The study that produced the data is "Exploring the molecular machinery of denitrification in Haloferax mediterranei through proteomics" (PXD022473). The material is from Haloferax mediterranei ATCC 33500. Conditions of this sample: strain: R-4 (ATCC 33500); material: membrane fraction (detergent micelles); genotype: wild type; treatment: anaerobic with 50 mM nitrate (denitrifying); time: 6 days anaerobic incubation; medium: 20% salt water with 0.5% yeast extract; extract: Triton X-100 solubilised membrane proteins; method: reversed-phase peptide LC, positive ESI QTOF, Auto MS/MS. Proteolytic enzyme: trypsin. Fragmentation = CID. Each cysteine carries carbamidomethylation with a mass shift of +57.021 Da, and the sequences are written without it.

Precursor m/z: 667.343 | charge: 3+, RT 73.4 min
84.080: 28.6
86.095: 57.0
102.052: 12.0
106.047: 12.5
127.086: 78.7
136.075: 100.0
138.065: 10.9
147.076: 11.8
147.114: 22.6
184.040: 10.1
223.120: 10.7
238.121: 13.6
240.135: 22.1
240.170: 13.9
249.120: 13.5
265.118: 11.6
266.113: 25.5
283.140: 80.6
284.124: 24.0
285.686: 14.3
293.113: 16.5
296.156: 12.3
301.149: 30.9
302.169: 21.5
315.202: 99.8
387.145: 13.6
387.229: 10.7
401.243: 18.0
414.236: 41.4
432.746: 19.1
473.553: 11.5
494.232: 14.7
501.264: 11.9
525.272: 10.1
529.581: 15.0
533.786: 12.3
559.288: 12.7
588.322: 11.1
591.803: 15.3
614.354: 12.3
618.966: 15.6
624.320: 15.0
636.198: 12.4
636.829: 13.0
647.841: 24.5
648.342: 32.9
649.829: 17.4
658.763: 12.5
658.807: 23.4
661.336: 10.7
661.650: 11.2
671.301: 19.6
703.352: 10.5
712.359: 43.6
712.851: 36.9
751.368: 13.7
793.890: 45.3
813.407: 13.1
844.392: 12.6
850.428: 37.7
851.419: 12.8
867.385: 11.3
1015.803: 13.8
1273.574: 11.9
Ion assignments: 136.075: immonium Y, 315.202: y3+, 283.140: b2-H2O+, 86.095: immonium L/I, 793.890: y14++, 712.359: y13++, 414.236: b3+, 850.428: y15++, 648.342: y12++ isotope, 301.149: b2+, 84.080: immonium K-NH3, 647.841: y12++, 284.124: b2-NH3+, 147.114: y1+, 432.746: y8++, 293.113: internal YE, 624.320: y16+++, 559.288: b4-H2O+, 614.354: y6+, 533.786: y10++, 501.264: y5+, 265.118: internal YE-CO, 661.650: prec-NH3+++, 661.336: prec-H2O+++, 703.352: y13-H2O++, 525.272: y10-NH3++
Call: EK(carb)LYELDSDIHLADPAK (prob. 75%) / (carb)-EKLYELDSDIHLADPAK (prob. 15%)
The site of the modification is ambiguous.
Protein match: ABC transporter substrate-binding protein (HFX_1687, I3R583) | Observed mass: 1999.007 Da